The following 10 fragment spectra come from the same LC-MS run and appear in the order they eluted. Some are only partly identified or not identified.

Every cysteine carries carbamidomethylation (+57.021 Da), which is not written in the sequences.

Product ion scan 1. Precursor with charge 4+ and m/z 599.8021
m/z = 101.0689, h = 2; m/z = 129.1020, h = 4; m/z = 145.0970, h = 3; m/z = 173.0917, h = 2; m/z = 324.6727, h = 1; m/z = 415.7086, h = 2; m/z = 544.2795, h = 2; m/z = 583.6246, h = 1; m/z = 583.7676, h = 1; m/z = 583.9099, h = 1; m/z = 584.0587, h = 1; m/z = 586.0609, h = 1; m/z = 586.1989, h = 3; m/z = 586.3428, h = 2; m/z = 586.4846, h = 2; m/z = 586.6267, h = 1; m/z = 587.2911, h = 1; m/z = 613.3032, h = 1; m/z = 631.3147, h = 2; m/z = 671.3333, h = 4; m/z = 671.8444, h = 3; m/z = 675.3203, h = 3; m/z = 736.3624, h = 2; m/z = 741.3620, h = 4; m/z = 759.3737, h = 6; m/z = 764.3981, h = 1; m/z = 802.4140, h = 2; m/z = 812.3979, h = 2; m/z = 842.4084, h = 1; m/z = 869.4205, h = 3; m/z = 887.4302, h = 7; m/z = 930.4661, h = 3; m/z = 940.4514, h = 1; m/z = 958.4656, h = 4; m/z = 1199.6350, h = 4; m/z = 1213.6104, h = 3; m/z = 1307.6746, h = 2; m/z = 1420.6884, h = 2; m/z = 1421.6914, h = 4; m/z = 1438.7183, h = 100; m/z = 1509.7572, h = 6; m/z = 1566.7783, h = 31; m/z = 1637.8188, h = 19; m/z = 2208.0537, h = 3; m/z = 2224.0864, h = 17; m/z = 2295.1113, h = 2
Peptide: TASRGASQAGAPQGRVPEARPNSM (highly likely, 90%)
Modifications: none; Formula: C96H162N36O34S; Monoisotopic mass: 2395.1775 Da; Precursor mass error: +0.8 ppm; Bond coverage: 11 of 23; Precursor neutral mass: 2395.179 Da
Identified fragments: 145.10 a2 | 173.09 b2 | 415.71 b9^2 | 544.28 b6 | 613.30 b7-H2O | 631.31 b7 | 671.33 y12^2 | 675.32 y6 | 741.36 b8-H2O | 759.37 b8 | 812.40 b9-H2O | 869.42 b10-H2O | 887.43 b10 | 940.45 b11-H2O | 958.47 b11 | 1213.61 y11 | 1421.69 y13-NH3 | 1438.72 y13 | 1509.76 y14 | 1566.78 y15 | 1637.82 y16 | 2224.09 y22 | 2295.11 y23

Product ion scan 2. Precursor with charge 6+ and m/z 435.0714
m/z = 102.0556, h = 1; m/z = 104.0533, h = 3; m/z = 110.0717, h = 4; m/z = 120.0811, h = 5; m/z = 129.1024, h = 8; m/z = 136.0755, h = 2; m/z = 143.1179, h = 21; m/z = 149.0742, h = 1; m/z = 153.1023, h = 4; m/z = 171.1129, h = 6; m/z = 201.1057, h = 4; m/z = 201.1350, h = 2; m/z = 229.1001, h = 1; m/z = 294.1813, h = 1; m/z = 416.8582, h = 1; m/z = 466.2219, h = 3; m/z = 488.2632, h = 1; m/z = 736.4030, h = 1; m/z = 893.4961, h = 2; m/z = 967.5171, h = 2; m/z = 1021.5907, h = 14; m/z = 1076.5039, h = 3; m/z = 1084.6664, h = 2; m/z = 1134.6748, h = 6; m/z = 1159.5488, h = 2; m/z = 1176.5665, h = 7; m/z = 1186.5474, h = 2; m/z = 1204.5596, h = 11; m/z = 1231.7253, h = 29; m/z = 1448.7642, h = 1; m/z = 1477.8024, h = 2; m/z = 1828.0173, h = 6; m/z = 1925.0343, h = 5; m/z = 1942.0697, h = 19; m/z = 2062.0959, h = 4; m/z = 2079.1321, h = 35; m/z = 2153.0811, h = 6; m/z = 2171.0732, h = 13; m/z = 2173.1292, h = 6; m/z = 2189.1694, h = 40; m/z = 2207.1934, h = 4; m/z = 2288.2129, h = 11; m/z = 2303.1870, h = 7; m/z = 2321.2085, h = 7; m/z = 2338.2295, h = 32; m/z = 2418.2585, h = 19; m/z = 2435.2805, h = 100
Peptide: AVPMQHNNRPTQPLKGRTVRASF (highly likely, 90%)
Modifications: none; Formula: C112H185N39O31S; Monoisotopic mass: 2604.3819 Da; Precursor mass error: +1.1 ppm; Bond coverage: 10 of 22; Precursor neutral mass: 2604.385 Da
Identified fragments: 104.05 imm M | 110.07 imm H | 120.08 imm F | 143.12 a2 | 153.10 b2-H2O | 171.11 b2 | 201.11 int PM-CO | 229.10 int PM | 736.40 y19^3 | 893.50 y8 | 1021.59 y9 | 1134.67 y10 | 1231.73 y11 | 1828.02 y16 | 1925.03 y17-NH3 | 1942.07 y17 | 2062.10 y18-NH3 | 2079.13 y18 | 2189.17 y19-H2O | 2207.19 y19 | 2321.21 y20-NH3 | 2338.23 y20 | 2418.26 y21-NH3 | 2435.28 y21

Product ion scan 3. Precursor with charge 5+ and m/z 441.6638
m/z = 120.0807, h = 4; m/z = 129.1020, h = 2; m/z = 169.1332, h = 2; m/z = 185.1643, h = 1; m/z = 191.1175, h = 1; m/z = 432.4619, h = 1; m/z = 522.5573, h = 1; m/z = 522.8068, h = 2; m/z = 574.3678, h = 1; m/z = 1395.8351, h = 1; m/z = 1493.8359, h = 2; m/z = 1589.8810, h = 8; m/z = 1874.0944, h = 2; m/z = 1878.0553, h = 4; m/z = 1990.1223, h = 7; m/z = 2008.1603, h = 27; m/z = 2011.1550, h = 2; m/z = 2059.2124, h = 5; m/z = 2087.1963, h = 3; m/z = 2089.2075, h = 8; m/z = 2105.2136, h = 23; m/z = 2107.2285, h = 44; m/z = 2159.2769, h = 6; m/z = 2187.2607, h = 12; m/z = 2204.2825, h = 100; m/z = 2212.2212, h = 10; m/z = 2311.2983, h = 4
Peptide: PVLSRPRPWRGNTLKRTAV (about even, 60%)
Precursor neutral mass: 2203.283 Da
Identified fragments: 169.13 a2 | 574.37 y5 | 1878.06 y16-NH3 | 1990.12 y17-H2O | 2008.16 y17 | 2059.21 a18 | 2087.20 b18 | 2089.21 y18-H2O | 2107.23 y18 | 2204.28 precursor
Apparently also in the isolation window: AFLVSNHRPPQPLKGRKVRASFH (6+, m/z 441.25): 1395.84 y12 | 1874.09 y16 | 2011.16 y17 | 2212.22 y19 | 2311.30 y20

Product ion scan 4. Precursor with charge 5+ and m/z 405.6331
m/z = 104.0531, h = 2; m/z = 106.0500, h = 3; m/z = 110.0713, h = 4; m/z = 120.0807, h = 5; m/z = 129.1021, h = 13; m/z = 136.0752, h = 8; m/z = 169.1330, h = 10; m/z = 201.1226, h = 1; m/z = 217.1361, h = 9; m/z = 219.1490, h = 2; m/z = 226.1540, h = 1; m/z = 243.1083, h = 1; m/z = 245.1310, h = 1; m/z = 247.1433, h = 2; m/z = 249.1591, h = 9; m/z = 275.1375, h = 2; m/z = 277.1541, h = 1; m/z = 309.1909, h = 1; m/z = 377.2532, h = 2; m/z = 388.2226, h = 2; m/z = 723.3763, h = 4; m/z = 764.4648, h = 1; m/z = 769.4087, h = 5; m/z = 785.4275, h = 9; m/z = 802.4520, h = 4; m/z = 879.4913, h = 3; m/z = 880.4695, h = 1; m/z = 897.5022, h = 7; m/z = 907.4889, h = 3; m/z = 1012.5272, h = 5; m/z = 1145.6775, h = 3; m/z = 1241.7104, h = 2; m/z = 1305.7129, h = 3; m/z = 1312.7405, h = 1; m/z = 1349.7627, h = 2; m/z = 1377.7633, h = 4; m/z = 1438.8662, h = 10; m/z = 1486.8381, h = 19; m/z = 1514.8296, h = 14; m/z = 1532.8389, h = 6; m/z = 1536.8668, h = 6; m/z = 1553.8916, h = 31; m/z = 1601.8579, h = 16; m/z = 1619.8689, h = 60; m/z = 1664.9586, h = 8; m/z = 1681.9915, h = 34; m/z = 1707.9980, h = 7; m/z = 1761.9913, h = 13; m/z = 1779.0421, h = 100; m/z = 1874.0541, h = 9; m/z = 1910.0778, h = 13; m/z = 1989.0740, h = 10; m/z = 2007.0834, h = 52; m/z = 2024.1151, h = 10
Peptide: KYIPSRGPLDKWRALHS (highly likely, 90%)
Modifications: none; Formula: C93H146N28O23; Monoisotopic mass: 2023.1116 Da; Precursor mass error: +8.7 ppm; Bond coverage: 7 of 16; Precursor neutral mass: 2023.129 Da
Identified fragments: 106.05 y1 | 110.07 imm H | 136.08 imm Y | 243.11 y2 | 275.14 b2-NH3 | 377.25 a3 | 388.22 b3-NH3 | 769.41 y6 | 785.43 b7-NH3 | 802.45 b7 | 879.49 y7-H2O | 880.47 y7-NH3 | 897.50 y7 | 1012.53 y8 | 1601.86 y14-H2O | 1619.87 y14 | 2024.12 precursor

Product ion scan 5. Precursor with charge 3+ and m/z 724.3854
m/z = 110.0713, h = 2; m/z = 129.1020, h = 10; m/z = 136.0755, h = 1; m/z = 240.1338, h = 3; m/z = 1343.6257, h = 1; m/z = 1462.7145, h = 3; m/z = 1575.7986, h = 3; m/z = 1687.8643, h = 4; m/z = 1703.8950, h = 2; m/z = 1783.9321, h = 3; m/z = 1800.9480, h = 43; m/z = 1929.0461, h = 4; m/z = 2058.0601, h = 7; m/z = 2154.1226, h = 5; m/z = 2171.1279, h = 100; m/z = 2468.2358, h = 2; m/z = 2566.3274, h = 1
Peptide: (+42.01)-AEKPKLHYSNIRGRMESI (highly likely, 90%)
Modifications: acetylation on the N-terminus; Formula: C94H155N29O28S; Monoisotopic mass: 2170.1317 Da; Precursor mass error: +1.2 ppm; Bond coverage: 5 of 17; Precursor neutral mass: 2170.134 Da
Identified fragments: 110.07 imm H | 136.08 imm Y | 1462.71 y12 | 1575.80 y13 | 1703.90 y14 | 1783.93 y15-NH3 | 1800.95 y15 | 1929.05 y16 | 2171.13 precursor

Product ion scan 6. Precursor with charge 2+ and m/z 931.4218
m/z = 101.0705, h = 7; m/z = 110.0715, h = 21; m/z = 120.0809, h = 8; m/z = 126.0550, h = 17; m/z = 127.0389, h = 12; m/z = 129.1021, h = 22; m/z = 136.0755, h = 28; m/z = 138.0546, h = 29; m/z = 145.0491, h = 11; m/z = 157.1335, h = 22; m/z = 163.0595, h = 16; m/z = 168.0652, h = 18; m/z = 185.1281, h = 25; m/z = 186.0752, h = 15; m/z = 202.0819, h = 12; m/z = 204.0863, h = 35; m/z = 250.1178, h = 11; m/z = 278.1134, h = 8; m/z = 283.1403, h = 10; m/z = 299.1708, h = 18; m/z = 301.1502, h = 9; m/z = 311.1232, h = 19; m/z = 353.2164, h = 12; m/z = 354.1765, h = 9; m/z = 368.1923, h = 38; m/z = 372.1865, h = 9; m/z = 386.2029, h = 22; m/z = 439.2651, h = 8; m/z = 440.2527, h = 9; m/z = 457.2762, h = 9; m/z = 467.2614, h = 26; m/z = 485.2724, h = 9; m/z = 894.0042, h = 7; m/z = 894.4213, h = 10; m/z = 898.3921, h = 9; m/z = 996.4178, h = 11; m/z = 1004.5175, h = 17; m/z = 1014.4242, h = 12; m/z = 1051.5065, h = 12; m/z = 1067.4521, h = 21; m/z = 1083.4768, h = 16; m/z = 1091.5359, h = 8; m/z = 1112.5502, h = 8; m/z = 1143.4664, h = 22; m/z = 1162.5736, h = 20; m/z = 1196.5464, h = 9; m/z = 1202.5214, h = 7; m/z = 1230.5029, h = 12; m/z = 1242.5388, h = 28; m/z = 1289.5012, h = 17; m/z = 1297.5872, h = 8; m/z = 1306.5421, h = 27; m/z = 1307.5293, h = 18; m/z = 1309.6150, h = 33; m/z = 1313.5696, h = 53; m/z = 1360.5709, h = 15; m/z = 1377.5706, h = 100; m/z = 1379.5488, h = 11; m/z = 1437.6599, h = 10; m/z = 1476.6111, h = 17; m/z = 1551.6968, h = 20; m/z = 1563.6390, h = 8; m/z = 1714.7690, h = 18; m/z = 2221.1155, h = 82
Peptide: ALNSVAYERSAM(+15.99)QNYE (almost certain, 99%)
Modifications: oxidation on M12; Formula: C78H120N22O29S; Monoisotopic mass: 1860.8312 Da; Precursor mass error: -1.2 ppm; Bond coverage: 14 of 15; Precursor neutral mass: 1860.829 Da
Identified fragments: 101.07 imm Q | 136.08 imm Y | 157.13 a2 | 185.13 b2 | 202.08 int NS | 250.12 int NY-CO | 278.11 int NY | 283.14 int NSV-H2O | 299.17 b3 | 301.15 int NSV | 311.12 y2 | 368.19 b4-H2O | 372.19 int NSVA | 386.20 b4 | 457.28 a5 | 467.26 b5-H2O | 485.27 b5 | 996.42 y8-H2O | 1004.52 b9 | 1014.42 y8 | 1091.54 b10 | 1143.47 y9 | 1162.57 b11 | 1242.54 y10-CH4SO | 1289.50 y10-NH3 | 1306.54 y10 | 1309.62 b12 | 1313.57 y11-CH4SO | 1360.57 y11-NH3 | 1377.57 y11 | 1437.66 b13 | 1551.70 b14 | 1714.77 b15

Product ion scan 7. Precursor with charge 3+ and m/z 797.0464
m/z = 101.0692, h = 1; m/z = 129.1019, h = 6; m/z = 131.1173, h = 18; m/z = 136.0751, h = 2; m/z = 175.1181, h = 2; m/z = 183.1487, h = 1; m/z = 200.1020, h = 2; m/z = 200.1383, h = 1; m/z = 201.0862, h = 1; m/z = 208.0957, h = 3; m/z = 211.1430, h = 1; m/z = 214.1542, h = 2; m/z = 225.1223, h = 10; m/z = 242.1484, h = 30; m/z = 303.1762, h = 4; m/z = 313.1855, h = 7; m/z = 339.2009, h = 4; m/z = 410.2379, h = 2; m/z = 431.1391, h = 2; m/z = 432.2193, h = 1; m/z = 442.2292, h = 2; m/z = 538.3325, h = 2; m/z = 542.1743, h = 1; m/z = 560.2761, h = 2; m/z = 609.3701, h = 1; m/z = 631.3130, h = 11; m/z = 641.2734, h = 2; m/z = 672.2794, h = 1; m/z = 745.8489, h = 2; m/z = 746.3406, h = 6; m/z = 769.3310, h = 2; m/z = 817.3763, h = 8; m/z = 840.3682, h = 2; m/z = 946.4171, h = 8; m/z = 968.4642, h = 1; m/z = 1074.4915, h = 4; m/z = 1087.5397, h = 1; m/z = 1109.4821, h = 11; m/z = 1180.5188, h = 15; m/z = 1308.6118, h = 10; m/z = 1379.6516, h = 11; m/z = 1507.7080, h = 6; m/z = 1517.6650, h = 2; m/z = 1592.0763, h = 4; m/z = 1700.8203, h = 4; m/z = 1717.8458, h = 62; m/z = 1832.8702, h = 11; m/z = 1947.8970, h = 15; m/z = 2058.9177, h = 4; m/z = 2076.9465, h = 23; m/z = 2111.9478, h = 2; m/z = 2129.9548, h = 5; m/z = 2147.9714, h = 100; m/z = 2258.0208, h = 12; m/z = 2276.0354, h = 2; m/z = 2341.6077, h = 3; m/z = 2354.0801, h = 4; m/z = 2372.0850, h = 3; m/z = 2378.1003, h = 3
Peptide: LQAEDDPLQAKAYEADAQEQR (almost certain, 99%)
Modifications: none; Formula: C100H157N29O39; Monoisotopic mass: 2388.1193 Da; Precursor mass error: -0.8 ppm; Bond coverage: 20 of 20; Precursor neutral mass: 2388.117 Da
Identified fragments: 101.07 imm Q | 136.08 imm Y | 175.12 y1 | 183.15 int PL-CO | 200.10 int QA | 200.14 int AK | 201.09 int AE | 211.14 int PL | 214.15 a2 | 225.12 b2-NH3 | 242.15 b2 | 303.18 y2 | 313.19 b3 | 339.20 int PLQ | 410.24 int PLQA | 431.14 int AEDD | 432.22 y3 | 442.23 b4 | 538.33 int PLQAK | 560.28 y4 | 609.37 int PLQAKA | 631.31 y5 | 672.28 b6 | 745.85 y13-NH3^2 | 746.34 y6 | 769.33 b7 | 817.38 y7 | 946.42 y8 | 1074.49 y19^2 | 1109.48 y9 | 1180.52 y10 | 1308.61 y11 | 1379.65 y12 | 1507.71 y13 | 1700.82 y15-NH3 | 1717.85 y15 | 1832.87 y16 | 1947.90 y17 | 2058.92 y18-H2O | 2076.95 y18 | 2129.95 y19-H2O | 2147.97 y19 | 2258.02 y20-H2O | 2276.04 y20

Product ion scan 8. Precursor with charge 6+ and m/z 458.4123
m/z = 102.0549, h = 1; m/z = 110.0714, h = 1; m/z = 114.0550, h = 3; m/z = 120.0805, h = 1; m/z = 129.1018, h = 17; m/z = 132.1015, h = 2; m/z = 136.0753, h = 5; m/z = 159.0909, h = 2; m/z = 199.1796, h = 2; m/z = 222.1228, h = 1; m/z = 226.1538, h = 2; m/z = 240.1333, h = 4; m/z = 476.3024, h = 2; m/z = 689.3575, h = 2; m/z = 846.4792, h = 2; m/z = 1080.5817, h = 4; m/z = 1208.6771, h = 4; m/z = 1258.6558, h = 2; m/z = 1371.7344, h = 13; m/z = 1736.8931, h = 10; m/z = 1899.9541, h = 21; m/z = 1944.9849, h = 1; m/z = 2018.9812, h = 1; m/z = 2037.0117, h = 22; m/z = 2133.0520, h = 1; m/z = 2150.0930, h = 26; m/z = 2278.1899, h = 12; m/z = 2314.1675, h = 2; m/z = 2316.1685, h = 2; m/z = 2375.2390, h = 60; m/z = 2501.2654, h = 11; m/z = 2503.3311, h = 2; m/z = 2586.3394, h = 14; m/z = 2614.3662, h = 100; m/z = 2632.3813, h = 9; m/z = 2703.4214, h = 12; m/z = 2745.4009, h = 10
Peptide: (+42.01)-AEKPKLHYFNARGRMESTRWLL (highly likely, 90%)
Modifications: acetylation on the N-terminus; Formula: C124H193N37O32S; Monoisotopic mass: 2744.4333 Da; Precursor mass error: -1.2 ppm; Bond coverage: 10 of 21; Precursor neutral mass: 2744.430 Da
Identified fragments: 102.05 imm E | 110.07 imm H | 114.06 b1 | 120.08 imm F | 132.10 y1 | 136.08 imm Y | 159.09 imm W | 226.15 int KP | 846.48 b7 | 1736.89 y14 | 1899.95 y15 | 2018.98 y16-H2O | 2037.01 y16 | 2133.05 y17-NH3 | 2150.09 y17 | 2278.19 y18 | 2375.24 y19 | 2501.27 b20 | 2503.33 y20 | 2632.38 y21

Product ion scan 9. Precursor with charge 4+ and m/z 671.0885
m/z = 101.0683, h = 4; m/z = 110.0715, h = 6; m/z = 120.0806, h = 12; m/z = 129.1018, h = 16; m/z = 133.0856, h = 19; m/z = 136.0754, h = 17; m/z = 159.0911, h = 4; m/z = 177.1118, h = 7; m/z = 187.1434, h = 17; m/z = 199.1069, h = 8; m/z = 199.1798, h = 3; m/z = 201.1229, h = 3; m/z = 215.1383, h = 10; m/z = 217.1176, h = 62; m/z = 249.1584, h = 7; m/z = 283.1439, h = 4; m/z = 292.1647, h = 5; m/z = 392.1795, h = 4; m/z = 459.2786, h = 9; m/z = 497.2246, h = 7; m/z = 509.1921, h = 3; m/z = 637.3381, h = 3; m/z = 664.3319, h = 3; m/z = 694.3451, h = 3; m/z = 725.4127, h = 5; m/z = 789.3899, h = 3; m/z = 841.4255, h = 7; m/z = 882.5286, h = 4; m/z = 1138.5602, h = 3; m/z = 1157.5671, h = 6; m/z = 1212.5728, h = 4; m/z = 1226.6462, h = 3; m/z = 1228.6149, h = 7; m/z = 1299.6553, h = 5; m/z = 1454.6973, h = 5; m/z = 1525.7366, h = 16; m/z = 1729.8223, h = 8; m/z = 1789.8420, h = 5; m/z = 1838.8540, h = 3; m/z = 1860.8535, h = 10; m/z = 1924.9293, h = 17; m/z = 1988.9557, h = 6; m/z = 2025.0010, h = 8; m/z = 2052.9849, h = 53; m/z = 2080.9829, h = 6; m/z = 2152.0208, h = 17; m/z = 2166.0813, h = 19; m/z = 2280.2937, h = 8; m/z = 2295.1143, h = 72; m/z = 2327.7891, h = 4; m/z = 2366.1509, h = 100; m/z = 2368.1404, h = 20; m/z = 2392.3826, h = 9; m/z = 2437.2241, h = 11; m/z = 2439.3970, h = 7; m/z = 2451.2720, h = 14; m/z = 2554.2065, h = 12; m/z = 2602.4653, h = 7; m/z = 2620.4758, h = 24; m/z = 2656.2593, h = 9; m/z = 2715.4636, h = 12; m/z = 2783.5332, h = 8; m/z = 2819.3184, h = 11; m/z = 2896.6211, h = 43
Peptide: TLYKMGFPEAASSFRTHQIEAVPT (highly likely, 90%)
Modifications: none; Formula: C121H185N31O36S; Monoisotopic mass: 2680.3319 Da; Precursor mass error: -2.6 ppm; Bond coverage: 10 of 23; Precursor neutral mass: 2680.325 Da
Identified fragments: 110.07 imm H | 120.08 imm F | 136.08 imm Y | 187.14 a2 | 199.11 y2-H2O | 215.14 b2 | 217.12 y2 | 292.16 int YK | 637.34 b5 | 789.39 b21^3 | 841.43 b7 | 1138.56 b10 | 1924.93 b17 | 2025.00 a18 | 2052.98 b18 | 2166.08 b19 | 2295.11 b20 | 2366.15 b21

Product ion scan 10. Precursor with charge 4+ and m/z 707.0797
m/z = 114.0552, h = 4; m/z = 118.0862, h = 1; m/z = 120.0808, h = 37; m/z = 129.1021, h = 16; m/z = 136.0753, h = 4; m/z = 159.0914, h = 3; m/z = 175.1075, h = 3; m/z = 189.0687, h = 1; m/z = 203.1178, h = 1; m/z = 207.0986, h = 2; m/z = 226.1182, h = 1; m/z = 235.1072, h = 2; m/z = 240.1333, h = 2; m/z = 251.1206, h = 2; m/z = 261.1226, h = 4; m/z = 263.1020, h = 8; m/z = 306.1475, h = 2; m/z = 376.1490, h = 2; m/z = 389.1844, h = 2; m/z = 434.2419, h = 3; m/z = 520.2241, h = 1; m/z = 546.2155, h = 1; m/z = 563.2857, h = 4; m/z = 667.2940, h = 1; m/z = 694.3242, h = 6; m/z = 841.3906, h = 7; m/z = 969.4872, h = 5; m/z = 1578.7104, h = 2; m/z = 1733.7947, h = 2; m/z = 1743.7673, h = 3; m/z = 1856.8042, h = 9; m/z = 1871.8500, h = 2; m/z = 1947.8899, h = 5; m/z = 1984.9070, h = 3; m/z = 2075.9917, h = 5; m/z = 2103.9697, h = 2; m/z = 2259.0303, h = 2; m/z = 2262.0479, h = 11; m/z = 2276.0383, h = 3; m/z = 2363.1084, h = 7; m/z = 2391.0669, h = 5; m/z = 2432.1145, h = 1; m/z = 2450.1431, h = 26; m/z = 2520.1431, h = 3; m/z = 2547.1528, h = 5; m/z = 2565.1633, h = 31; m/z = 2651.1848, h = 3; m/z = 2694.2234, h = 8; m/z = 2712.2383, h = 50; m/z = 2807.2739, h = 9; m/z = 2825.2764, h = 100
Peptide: (+42.01)-AFDSTWKVDRSENYDKFMEKMGV (almost certain, 99%)
Modifications: acetylation on the N-terminus; Formula: C125H185N31O40S2; Monoisotopic mass: 2824.2837 Da; Precursor mass error: +2.1 ppm; Bond coverage: 17 of 22; Precursor neutral mass: 2824.290 Da
Identified fragments: 114.06 b1 | 118.09 y1 | 120.08 imm F | 136.08 imm Y | 159.09 imm W | 175.11 y2 | 189.07 int MG | 235.11 int FD-CO | 261.12 b2 | 263.10 int FD | 306.15 y3 | 376.15 b3 | 389.18 int MEK | 434.24 y4 | 520.22 int MEKM | 546.22 b5-H2O | 563.29 y5 | 694.32 y6 | 841.39 y7 | 969.49 y8 | 1578.71 b13 | 1733.79 y14 | 1856.80 b15 | 1947.89 y16 | 1984.91 b16 | 2075.99 y17 | 2262.05 y18 | 2363.11 y19 | 2432.11 y20-H2O | 2450.14 y20 | 2520.14 b20 | 2547.15 y21-H2O | 2565.16 y21 | 2651.18 b21 | 2694.22 y22-H2O | 2712.24 y22 | 2825.28 precursor

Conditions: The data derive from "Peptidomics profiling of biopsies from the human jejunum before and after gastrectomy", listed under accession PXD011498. The sample analysed here came from Homo sapiens. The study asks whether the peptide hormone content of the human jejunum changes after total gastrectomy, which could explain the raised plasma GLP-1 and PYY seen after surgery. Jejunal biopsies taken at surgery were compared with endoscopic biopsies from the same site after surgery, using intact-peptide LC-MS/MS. The sample: material: jejunum biopsy tissue; extract: peptides, guanidine HCl homogenate, acetonitrile precipitation, HLB solid phase extraction, reduced and alkylated. No digest: the peptides were measured without adding a protease. Acquired on Q Exactive.